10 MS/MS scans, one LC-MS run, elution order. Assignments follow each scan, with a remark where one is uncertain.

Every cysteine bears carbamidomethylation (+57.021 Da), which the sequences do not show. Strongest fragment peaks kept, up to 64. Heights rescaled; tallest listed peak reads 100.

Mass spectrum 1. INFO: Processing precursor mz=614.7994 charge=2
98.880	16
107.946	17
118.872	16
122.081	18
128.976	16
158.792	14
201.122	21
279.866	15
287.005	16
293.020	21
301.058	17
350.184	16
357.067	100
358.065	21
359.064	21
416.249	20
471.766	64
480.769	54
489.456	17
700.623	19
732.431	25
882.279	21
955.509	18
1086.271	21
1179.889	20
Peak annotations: none made
Rank 1: no confident match

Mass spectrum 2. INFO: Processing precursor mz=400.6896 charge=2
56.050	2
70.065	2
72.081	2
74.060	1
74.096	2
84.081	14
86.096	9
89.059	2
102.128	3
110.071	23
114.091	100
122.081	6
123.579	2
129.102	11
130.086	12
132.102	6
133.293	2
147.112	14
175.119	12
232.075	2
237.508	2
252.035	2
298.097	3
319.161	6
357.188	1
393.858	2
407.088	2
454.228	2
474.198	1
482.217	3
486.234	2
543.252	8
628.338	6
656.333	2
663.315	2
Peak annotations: Imm-K-NH3 at 84.081, Imm-L/I at 86.096, Imm-H at 110.071, y(1)-H2O at 129.102, y(1)-NH3 at 130.086, y(1) at 147.112, b(2) at 298.097, y(3) at 319.161, b(4) at 482.217, y(6) at 663.315
Rank 1: HCAIGDK 0.45

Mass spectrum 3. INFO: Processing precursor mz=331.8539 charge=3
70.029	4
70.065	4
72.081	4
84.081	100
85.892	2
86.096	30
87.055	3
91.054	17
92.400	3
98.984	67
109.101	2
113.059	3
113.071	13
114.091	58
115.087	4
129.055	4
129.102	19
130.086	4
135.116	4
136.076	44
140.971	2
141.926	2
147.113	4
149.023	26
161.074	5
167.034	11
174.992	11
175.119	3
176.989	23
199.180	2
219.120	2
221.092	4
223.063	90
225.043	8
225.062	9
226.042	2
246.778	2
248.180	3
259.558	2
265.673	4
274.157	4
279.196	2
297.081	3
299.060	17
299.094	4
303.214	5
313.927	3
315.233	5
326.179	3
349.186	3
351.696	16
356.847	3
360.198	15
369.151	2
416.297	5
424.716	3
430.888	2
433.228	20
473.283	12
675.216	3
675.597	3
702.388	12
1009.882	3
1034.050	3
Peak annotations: Imm-K-NH3 at 84.081, Imm-L/I at 86.096, Imm-N at 87.055, y(1)-H2O at 129.102, y(1)-NH3 at 130.086, Imm-Y at 136.076, y(1) at 147.113, y(4)++ at 265.673, b(2)-H2O at 274.157, y(2) at 303.214, prec-NH3+++ at 326.179, b(3) at 349.186, y(6)++ at 351.696, y(3) at 416.297, y(7)-NH3++ at 424.716, y(7)++ at 433.228, y(6) at 702.388
Rank 1: KYGDNLRK 0.99
Monoisotopic mass: 992.5403 Da
Stretches of unproven order: none

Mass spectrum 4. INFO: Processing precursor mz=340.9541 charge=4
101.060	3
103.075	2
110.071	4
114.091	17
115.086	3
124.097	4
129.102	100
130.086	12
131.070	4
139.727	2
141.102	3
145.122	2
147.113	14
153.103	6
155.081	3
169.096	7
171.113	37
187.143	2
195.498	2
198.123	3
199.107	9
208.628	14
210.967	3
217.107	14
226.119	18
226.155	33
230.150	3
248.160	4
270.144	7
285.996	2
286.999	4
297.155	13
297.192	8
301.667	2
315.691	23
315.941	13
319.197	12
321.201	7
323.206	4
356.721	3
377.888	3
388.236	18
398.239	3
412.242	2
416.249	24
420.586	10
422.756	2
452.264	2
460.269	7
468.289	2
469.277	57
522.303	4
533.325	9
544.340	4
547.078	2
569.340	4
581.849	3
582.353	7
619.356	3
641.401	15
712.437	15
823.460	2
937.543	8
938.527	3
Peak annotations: y(1)-H2O at 129.102, y(1)-NH3 at 130.086, int AP-CO at 141.102, y(1) at 147.113, int AP at 169.096, a(2) at 171.113, int PQ-CO at 198.123, b(2) at 199.107, y(4)++ at 208.628, int PQ at 226.119, int PK at 226.155, y(2)-H2O at 230.150, y(2) at 248.160, int PAT at 270.144, int PQA at 297.155, int APK at 297.192, y(12)++++ at 315.691, y(12)++++ iso1 at 315.941, y(3) at 319.197, y(6)++ at 321.201, int PPK at 323.206, y(7)++ at 356.721, y(11)+++ at 388.236, y(4)-H2O at 398.239, y(8)-NH3++ at 412.242, y(4) at 416.249, y(12)+++ at 420.586, y(9)-H2O++ at 460.269, y(9)++ at 469.277, int PKPQA at 522.303, y(10)++ at 533.325, y(5) at 544.340, y(11)++ at 581.849, int PPKPQA at 619.356, y(6) at 641.401, y(7) at 712.437, y(8)-NH3 at 823.460, y(9) at 937.543
Rank 1: TPPKPQAPKPATK 0.98
Monoisotopic mass: 1359.7874 Da
Stretches of unproven order: P5-Q6

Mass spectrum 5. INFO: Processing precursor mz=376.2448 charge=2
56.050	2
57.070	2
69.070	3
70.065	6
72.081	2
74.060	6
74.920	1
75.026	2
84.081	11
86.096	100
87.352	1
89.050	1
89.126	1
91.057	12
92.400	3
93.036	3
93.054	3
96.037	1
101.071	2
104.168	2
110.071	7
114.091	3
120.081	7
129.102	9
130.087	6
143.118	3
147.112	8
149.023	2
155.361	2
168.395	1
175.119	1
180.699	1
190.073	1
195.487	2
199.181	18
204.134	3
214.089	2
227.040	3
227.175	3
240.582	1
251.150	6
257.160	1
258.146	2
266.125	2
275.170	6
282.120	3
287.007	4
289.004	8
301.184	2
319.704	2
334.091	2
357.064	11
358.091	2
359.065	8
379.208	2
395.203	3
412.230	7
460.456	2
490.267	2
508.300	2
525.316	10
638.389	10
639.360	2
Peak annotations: Imm-K-NH3 at 84.081, Imm-L/I at 86.096, Imm-H at 110.071, y(1)-H2O at 129.102, y(1)-NH3 at 130.087, y(1) at 147.112, int IL-CO at 199.181, y(2) at 204.134, int IL at 227.175, b(2) at 251.150, y(3)-H2O at 257.160, y(3)-NH3 at 258.146, y(3) at 275.170, y(6)++ at 319.704
Rank 1: IHILAGK 0.65

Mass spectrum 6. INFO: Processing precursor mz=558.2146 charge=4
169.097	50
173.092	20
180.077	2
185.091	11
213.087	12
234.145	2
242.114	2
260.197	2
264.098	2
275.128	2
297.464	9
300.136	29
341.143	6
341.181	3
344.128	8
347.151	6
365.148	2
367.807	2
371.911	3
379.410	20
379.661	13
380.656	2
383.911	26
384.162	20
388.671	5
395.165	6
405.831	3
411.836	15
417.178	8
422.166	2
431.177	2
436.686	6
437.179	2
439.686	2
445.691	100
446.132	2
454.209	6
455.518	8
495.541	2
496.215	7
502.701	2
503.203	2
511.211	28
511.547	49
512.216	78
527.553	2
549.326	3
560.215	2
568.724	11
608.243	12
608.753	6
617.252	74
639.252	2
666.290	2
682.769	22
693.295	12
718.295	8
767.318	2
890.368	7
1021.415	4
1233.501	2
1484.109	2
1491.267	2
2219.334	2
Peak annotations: none made
Rank 1: unassigned

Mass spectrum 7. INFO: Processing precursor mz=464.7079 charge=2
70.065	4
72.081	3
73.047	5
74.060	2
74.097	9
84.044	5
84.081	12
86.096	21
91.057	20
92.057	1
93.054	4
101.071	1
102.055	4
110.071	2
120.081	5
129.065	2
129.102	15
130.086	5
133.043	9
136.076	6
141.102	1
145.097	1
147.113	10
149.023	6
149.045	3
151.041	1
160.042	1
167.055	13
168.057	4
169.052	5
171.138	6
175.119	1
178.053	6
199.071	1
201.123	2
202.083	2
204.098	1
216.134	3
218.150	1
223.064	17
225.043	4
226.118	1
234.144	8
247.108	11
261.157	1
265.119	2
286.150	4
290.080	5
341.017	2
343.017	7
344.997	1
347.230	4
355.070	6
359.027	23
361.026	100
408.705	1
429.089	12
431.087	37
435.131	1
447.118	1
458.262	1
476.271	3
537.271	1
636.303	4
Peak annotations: Imm-E-H2O at 84.044, Imm-K-NH3 at 84.081, Imm-L/I at 86.096, a(1) at 102.055, y(1)-H2O at 129.102, y(1)-NH3 at 130.086, Imm-C(cam) at 133.043, Imm-Y at 136.076, y(1) at 147.113, y(2)-H2O at 216.134, y(2) at 234.144, a(2) at 265.119, y(3) at 347.230, b(3)-H2O at 435.131, y(4)-H2O at 458.262, y(4) at 476.271, y(5) at 636.303
Rank 1: EYCELSK 0.90
Monoisotopic mass: 927.4008 Da
Stretches of unproven order: E1-Y2

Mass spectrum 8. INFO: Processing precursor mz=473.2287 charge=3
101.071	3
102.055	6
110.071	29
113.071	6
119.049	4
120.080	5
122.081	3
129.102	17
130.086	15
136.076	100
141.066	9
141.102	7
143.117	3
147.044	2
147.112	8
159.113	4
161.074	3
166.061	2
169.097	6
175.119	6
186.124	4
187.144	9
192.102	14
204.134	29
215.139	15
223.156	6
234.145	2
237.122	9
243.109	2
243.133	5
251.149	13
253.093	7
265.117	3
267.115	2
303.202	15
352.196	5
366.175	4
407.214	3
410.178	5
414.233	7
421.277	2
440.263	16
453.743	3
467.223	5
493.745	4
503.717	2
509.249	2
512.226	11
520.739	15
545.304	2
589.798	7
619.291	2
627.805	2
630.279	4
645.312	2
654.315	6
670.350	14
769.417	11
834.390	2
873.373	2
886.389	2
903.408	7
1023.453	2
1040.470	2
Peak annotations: none made
Rank 1: not identified

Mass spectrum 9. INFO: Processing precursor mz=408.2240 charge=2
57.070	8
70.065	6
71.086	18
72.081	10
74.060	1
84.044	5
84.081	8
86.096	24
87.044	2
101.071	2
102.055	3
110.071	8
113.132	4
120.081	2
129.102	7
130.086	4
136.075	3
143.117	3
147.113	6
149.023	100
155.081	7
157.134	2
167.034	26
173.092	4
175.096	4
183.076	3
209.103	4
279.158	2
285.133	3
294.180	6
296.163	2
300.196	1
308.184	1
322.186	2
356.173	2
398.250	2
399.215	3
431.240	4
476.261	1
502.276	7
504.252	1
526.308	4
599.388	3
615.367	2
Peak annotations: Imm-E-H2O at 84.044, Imm-K-NH3 at 84.081, Imm-L/I at 86.096, a(1) at 102.055, Imm-H at 110.071, Imm-F at 120.081, y(1)-H2O at 129.102, y(1)-NH3 at 130.086, y(1) at 147.113, a(2) at 173.092, b(2)-H2O at 183.076, y(2) at 294.180, b(3)-H2O at 296.163, y(5)++ at 308.184, int LAH at 322.186, int AHF at 356.173, prec-H2O++ at 399.215, y(3) at 431.240, y(4) at 502.276, b(5)-H2O at 504.252, y(5) at 615.367
Rank 1: EALAHFK 0.90
Monoisotopic mass: 814.4337 Da
Stretches of unproven order: E1-A2

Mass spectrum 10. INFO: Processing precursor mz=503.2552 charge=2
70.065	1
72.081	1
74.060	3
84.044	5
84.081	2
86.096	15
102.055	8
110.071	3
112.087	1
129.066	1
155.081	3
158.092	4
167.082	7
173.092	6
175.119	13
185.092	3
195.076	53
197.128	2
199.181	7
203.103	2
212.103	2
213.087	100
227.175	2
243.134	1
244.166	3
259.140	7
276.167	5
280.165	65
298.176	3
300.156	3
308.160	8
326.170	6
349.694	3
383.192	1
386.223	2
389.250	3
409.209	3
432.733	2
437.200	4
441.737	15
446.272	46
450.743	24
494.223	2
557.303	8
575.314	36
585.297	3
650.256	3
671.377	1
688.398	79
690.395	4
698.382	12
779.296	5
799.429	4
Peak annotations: Imm-E-H2O at 84.044, Imm-K-NH3 at 84.081, Imm-L/I at 86.096, Imm-E at 102.055, y(4) at 446.272, y(5)-H2O at 557.303, y(5) at 575.314, y(6)-NH3 at 671.377, y(6) at 688.398, y(7)-NH3 at 799.429
Rank 1: (ac)-M(ox)QLENGKK 0.35

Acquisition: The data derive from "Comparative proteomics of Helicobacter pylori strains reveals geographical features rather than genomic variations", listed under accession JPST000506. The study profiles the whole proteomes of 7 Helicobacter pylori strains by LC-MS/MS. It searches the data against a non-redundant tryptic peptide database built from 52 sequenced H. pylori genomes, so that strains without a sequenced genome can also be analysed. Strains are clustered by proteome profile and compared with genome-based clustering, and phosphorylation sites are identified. Sample conditions: organism: Helicobacter pylori. enzyme=trypsin.